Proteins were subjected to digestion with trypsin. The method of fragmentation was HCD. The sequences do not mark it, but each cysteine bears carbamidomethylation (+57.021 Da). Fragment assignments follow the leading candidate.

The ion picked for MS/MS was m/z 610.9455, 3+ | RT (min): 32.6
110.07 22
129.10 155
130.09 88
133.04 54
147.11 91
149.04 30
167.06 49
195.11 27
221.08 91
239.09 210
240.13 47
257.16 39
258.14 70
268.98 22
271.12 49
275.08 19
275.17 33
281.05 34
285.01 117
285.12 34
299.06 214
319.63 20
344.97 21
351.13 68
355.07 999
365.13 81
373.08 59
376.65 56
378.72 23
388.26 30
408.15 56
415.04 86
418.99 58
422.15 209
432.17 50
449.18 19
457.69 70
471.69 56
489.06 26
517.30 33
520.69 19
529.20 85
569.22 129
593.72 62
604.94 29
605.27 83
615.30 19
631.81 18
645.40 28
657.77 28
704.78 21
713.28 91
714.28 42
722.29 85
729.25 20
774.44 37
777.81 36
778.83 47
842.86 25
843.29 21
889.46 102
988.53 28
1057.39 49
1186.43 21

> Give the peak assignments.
[(147.11, "y1 +K"), (275.17, "y2 +Q"), (388.26, "y3 +I"), (517.30, "y4 +E"), (645.40, "y5 +K"), (774.44, "y6 +E"), (889.46, "y7 +D"), (988.53, "y8 +V"), (631.81, "y10²⁺ +CN"), (432.17, "b3 +CRD"), (569.22, "b4 +H"), (285.12, "b4²⁺"), (729.25, "b5 +C"), (365.13, "b5²⁺"), (422.15, "b6²⁺ +N"), (471.69, "b7²⁺ +V"), (1057.39, "b8 +D"), (529.20, "b8²⁺"), (1186.43, "b9 +E"), (593.72, "b9²⁺"), (657.77, "b10²⁺ +K"), (722.29, "b11²⁺ +E"), (778.83, "b12²⁺ +I"), (842.86, "b13²⁺ +Q"), (129.10, "y1-H2O"), (130.09, "y1-NH3"), (257.16, "y2-H2O"), (258.14, "y2-NH3"), (378.72, "y6-H2O²⁺"), (520.69, "b8-NH3²⁺"), (713.28, "b11-H2O²⁺"), (133.04, "a1"), (604.94, "parent-H2O³⁺"), (605.27, "parent-NH3³⁺"), (275.08, "CN internal"), (110.07, "immonium H")]

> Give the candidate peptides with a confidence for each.
CRDHCNVDEKEIQK
Confidence: 99%

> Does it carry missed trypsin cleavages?
2, after R2 and K10.